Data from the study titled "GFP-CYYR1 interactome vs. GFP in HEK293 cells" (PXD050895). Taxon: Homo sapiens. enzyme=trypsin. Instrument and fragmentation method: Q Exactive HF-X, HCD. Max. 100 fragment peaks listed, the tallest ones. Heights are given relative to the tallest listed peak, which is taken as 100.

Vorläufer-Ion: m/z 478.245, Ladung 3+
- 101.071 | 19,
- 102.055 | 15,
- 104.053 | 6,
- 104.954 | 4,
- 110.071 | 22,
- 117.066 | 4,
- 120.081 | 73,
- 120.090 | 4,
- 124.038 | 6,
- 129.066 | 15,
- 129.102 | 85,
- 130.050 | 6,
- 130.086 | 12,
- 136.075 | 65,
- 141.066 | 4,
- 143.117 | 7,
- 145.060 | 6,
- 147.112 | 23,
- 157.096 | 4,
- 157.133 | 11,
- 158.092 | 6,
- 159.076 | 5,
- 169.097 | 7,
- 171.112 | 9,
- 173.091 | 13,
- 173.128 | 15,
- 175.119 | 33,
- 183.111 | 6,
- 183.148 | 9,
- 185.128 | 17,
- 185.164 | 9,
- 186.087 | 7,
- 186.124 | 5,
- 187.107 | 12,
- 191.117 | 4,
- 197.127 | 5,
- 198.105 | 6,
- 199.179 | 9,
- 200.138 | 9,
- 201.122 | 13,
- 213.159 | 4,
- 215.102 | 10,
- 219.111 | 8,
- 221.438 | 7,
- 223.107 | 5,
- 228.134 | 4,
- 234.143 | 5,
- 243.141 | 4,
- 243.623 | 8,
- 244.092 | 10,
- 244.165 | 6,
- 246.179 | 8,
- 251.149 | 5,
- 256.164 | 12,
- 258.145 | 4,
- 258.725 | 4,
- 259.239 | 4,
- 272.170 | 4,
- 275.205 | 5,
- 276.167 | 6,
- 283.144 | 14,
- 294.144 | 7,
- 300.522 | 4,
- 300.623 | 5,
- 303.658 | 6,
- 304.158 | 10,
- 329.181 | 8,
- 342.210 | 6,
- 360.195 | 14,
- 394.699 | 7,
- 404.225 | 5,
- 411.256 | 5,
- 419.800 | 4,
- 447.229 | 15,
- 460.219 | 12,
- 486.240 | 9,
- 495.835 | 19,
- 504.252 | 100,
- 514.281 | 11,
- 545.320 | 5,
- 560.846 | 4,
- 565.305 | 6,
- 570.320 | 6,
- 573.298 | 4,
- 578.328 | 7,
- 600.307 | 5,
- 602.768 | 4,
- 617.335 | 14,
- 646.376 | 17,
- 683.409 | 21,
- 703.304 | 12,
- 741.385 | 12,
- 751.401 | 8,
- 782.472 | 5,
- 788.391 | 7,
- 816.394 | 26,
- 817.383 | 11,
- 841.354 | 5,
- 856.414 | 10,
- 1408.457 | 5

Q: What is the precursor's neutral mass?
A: It comes to 1431.713 Da, via (m/z − 1.00728) × 3.

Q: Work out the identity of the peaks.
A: {"101.071": "a_2", "129.066": "b_2", "158.092": "y_1-NH3", "175.119": "y_1", "243.141": "b_5++", "243.623": "y_5-H2O++", "244.092": "b_3", "258.145": "internal-IGS", "360.195": "y_3", "447.229": "y_4", "460.219": "internal-IKDC", "486.240": "y_5-H2O", "504.252": "y_5", "600.307": "b_6", "617.335": "y_6", "703.304": "b_7", "788.391": "a_8", "816.394": "b_8"}

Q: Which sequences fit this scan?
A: GADIKDCLIGSGQR (confidence 99%)